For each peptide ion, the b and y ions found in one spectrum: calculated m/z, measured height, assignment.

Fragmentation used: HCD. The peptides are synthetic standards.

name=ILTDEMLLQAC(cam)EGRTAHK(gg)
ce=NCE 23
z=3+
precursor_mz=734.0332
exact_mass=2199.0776
mass Int. annotation
987.46 100.0 y16++
227.18 23.0 b2
1044.00 16.0 y17++
936.94 14.0 y15++
692.84 12.0 y11++
749.38 11.0 y12++
814.90 11.0 y13++
879.42 9.0 y14++
636.30 8.0 y10++
572.27 5.0 y9++
328.22 4.0 b3
703.33 4.0 b6
261.16 3.0 y1
815.90 3.0 b14++
816.42 3.0 b7
398.21 2.0 y2
443.25 2.0 b4
536.75 1.0 y8++
1143.53 1.0 y9
1271.59 1.0 y10

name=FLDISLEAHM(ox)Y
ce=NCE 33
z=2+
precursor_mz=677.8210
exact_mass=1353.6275
mass Int. annotation
376.19 100.0 b3
866.37 58.0 y7
1094.48 45.0 y9
261.16 43.0 b2
466.18 38.0 y3
537.21 24.0 y4
666.26 19.0 y5
779.34 18.0 y6
979.46 18.0 y8
329.12 11.0 y2
1207.57 5.0 y10
576.30 3.0 b5
489.27 2.0 b4
182.08 1.0 y1

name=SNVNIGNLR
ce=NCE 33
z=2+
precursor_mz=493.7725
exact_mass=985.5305
mass Int. annotation
686.39 100.0 y6
202.08 88.0 b2
459.27 77.0 y4
572.35 42.0 y5
785.46 41.0 y7
175.12 12.0 y1
301.15 11.0 b3
288.20 5.0 y2
402.25 5.0 y3
415.19 5.0 b4
528.28 2.0 b5

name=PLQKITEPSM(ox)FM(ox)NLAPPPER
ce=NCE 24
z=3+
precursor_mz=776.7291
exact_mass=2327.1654
mass Int. annotation
595.32 100.0 y5
666.36 43.0 y6
298.16 28.0 y5++
810.47 21.0 b7
831.92 21.0 b14++
867.43 19.0 b15++
759.86 16.0 y13++
775.37 10.0 b13++
498.27 9.0 y4
893.48 8.0 y8
681.43 6.0 b6
779.44 6.0 y7
339.20 5.0 b3
718.35 5.0 b12++
401.21 4.0 y3
467.30 4.0 b4
580.38 4.0 b5
644.83 3.0 b11++
1141.59 3.0 b10
1733.86 3.0 b15
175.12 2.0 y1
211.14 2.0 b2
571.30 2.0 b10++
824.38 2.0 y14++
1040.52 2.0 y9
520.76 1.0 y9++
594.30 1.0 y10++
994.56 1.0 b9
1187.59 1.0 y10
1288.66 1.0 b11